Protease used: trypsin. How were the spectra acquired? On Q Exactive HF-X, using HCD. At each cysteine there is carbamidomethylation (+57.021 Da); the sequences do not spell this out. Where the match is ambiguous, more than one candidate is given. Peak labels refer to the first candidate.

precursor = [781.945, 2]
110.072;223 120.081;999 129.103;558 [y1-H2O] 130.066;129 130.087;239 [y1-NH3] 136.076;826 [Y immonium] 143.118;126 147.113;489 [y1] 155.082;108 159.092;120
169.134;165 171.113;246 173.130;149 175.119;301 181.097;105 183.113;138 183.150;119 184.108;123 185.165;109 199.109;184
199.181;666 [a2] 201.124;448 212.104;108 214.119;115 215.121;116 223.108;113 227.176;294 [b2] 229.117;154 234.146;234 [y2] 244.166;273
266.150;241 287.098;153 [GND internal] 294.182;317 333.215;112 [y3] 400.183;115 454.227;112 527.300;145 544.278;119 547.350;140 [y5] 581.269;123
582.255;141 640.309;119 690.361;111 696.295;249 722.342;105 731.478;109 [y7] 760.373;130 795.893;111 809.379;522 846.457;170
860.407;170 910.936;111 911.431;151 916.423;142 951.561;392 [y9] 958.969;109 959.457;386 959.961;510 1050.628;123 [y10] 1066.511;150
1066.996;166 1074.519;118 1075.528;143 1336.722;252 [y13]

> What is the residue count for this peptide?
It contains 15 residues.

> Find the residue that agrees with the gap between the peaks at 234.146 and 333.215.
Taking the difference yields 99.069, in agreement with valine (V), residue mass 99.068.

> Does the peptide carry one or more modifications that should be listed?
No, none to report.

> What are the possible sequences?
ILGNDVGYALTLVSK (0.99)

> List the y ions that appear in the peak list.
y1, y2, y3, y5, y7, y9, y10 and y13.

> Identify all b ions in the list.
b2.